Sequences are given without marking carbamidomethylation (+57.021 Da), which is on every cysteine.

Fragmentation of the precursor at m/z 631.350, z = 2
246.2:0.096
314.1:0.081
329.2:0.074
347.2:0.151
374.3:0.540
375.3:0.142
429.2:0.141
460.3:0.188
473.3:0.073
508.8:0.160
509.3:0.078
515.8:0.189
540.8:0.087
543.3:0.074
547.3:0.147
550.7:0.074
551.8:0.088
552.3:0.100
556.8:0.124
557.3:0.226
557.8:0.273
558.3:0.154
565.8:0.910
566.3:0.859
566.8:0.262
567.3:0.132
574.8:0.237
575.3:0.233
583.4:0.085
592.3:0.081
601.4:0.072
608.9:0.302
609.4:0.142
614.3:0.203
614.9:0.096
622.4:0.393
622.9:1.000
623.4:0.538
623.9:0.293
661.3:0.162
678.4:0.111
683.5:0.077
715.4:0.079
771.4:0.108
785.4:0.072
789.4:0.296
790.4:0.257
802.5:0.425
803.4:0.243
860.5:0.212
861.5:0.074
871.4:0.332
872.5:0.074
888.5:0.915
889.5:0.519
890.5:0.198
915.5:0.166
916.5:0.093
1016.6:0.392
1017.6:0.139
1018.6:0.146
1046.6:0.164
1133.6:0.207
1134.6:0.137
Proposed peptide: KSMISNQVKNL 99%
Modifications: none | Calculated mass: 1260.6860 Da | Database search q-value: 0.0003 | From protein: Complexin-4 (CPLX4, Q7Z7G2) | Taxon: Homo sapiens | Stretches of unproven order: none
Peak identities:
y2 246.2
b3-H2O 329.2
b3 347.2
y3 374.3
y3 isotope 375.3
b4 460.3
y4 473.3
b9(2+) 508.8
b5 547.3
b10(2+) 565.8
y5-H2O 583.4
y5 601.4
prec-H2O(2+) 622.4
b6 661.3
y6 715.4
b7-H2O 771.4
y7-NH3 785.4
b7 789.4
y7 802.5
y7 isotope 803.4
a8 860.5
b8-NH3 871.4
b8-NH3 isotope 872.5
b8 888.5
b8 isotope 889.5
y8 915.5
y8 isotope 916.5
b9 1016.6
b9 isotope 1017.6
y9 1046.6
y10 1133.6
y10 isotope 1134.6

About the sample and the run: The origin of the sample is Homo sapiens. Proteogenomic atlas of the healthy human neural retina, combining long-read RNA sequencing, whole-genome sequencing and shotgun proteomics to find novel transcript and protein isoforms. Neural retina from three donors without visual impairment was digested with several proteases to maximise coverage and searched against a custom database of predicted novel open reading frames. Sample details: material: neural retina; clinical group: healthy (no visual impairment). The digestion used chymotrypsin. Data acquired on timsTOF Pro 2. The fragment scans are low resolution (about ±0.5 m/z).